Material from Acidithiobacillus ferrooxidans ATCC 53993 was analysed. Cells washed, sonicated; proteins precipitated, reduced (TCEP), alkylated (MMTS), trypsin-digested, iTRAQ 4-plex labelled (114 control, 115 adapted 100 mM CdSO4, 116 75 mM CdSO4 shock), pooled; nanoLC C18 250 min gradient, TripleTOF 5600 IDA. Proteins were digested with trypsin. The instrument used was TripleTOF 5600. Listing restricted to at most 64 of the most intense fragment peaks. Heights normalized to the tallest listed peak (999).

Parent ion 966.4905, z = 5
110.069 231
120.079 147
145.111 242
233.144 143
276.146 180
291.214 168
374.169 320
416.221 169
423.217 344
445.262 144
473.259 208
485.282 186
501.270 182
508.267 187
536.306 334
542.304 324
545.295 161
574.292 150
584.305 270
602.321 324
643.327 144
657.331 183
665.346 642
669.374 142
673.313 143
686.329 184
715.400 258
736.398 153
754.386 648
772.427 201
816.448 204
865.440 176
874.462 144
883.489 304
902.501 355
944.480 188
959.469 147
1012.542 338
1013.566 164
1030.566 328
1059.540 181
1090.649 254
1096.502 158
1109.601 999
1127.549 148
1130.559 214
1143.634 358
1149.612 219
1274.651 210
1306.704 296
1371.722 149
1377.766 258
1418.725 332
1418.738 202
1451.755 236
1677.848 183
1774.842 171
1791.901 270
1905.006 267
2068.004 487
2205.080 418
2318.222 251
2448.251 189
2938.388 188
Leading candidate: (+144.10)-MFIEPDK(+144.10)PGDPFEVSDADTMLHYINPEARDPEFVTIFTR
Probability correct: 90%
Mods: an iTRAQ 4-plex tag on the N-terminus and an iTRAQ 4-plex tag on K7
Elemental formula: C213[13C]6H327N51[15N]2O66S2
Share of listed intensity explained: 49%
Bonds covered: 16 of 38
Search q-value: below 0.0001
Protein's organism: Acidithiobacillus ferrooxidans
Order taken from the database: P5-K7, P8-D10, P11-E13, S15-M20, H22-Y23, I24-N25, P26-E27, A28-D30, F33-R39
Fragment annotation: immonium H 110.069 | immonium F 120.079 | whole tag 145.111 | b1 276.146 | PFE internal 374.169 | b2 423.217 | PDK(+144.10) internal 485.282 | b3 536.306 | DK(+144.10)PG internal 542.304 | b4 665.346 | PDK(+144.10)PGD internal 754.386 | y7 883.489 | y16-NH3²⁺ 944.480 | y8 1012.542 | y9 1109.601 | b7 1149.612 | b10 1418.725 | y12 1451.755 | y14 1677.848 | b13-NH3 1774.842 | b13 1791.901 | y16 1905.006 | y18 2205.080 | y19 2318.222 | y25 2938.388
Looks chimeric with: (+144.10)-IDQTLTQDATGTMAYLQFEALGLPR (3+), giving b4 602.321 | y8 902.501 | y9 1030.566 | b8 1059.540 | y11 1306.704